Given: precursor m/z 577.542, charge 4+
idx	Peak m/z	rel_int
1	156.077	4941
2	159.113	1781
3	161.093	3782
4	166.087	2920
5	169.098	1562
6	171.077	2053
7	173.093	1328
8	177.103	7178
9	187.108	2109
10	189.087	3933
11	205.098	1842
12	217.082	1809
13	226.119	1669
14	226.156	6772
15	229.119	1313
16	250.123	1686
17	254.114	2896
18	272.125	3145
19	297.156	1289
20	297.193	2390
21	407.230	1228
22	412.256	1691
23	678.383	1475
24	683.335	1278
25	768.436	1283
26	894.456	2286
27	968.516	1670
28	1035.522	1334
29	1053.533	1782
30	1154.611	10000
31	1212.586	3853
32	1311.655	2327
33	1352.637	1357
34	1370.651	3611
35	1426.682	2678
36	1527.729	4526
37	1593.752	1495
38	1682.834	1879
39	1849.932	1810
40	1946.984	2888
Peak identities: 166.087 (y1 +F) | 678.383 (y6) | 894.456 (y8 +SE) | 1849.932 (y16) | 1946.984 (y17 +P) | 189.087 (b2 +ST) | 171.077 (b2-H2O) | 272.125 (b3-H2O) | 161.093 (a2) | 297.193 (internal PAK) | 412.256 (internal PKSV) | 683.335 (internal PAKQEE)
Leading candidate: STTAPAKQEENKQSETPKSVF
Assignment confidence: strong, 90%
Modifications: none
Bond coverage: 6 of 20
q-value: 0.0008
Species: Caenorhabditis elegans
Peptide ends: one end was not made by the enzyme
Residues the ladder does not order: S1-T2, T3-A4, A6-Q13, S14-E15, T16-V20

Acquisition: The sample comes from Caenorhabditis elegans. Sample details: strain: syp-4::ha(ie29); gfp::cosa-1(meIs8); genotype: HA-tagged SYP-4, GFP-tagged COSA-1; material: meiotic nuclei from germline; time: young adult (48 hours after L1); medium: peptone-enriched nematode growth medium with E. coli OP50; treatment: bait: anti-HA antibody (SYP-4::HA); extract: anti-HA immunoprecipitation, in-gel digestion. Proteins were proteolysed with chymotrypsin.